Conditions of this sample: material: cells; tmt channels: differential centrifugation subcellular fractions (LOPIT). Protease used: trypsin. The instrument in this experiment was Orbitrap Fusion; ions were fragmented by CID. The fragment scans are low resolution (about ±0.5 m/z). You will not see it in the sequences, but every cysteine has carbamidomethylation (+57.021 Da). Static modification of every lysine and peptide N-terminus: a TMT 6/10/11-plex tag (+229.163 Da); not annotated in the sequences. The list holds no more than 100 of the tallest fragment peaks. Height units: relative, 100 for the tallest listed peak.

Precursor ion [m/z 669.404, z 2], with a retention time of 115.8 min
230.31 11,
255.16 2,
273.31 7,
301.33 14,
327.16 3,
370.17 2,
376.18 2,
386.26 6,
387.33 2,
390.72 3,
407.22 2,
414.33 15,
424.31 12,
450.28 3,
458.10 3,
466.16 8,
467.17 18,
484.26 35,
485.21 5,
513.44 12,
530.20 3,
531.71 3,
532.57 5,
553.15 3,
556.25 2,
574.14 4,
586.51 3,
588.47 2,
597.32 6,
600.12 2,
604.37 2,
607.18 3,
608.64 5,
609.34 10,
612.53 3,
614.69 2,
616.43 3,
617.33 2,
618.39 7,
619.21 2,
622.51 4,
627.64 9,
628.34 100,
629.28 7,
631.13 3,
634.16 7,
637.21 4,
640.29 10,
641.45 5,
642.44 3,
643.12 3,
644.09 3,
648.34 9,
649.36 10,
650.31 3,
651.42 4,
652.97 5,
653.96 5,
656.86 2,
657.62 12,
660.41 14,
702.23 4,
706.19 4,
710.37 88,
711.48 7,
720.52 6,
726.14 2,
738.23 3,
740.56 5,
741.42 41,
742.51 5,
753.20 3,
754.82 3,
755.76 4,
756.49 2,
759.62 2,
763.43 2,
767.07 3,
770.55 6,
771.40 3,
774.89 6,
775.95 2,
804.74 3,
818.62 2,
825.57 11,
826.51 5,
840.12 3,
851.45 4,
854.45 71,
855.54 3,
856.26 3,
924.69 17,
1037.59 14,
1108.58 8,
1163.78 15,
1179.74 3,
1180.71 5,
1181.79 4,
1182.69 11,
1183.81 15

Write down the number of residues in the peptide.
The peptide has 10 residues.

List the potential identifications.
AIVDLLPPDR (confident, 99%)

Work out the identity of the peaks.
* 484.26 = y4+
* 597.32 = y5+
* 710.37 = y6+
* 825.57 = y7+
* 924.69 = y8+
* 1037.59 = y9+
* 301.33 = b1+
* 414.33 = b2+
* 513.44 = b3+
* 628.34 = b4+
* 741.42 = b5+
* 854.45 = b6+
* 1163.78 = b9+
* 370.17 = y3-NH3+
* 466.16 = y4-H2O+
* 467.17 = y4-NH3+
* 386.26 = a2+
* 660.41 = p-H2O++
* 485.21 = y4+ isotope
* 629.28 = b4+ isotope
* 711.48 = y6+ isotope
* 742.51 = b5+ isotope
* 826.51 = y7+ isotope
* 855.54 = b6+ isotope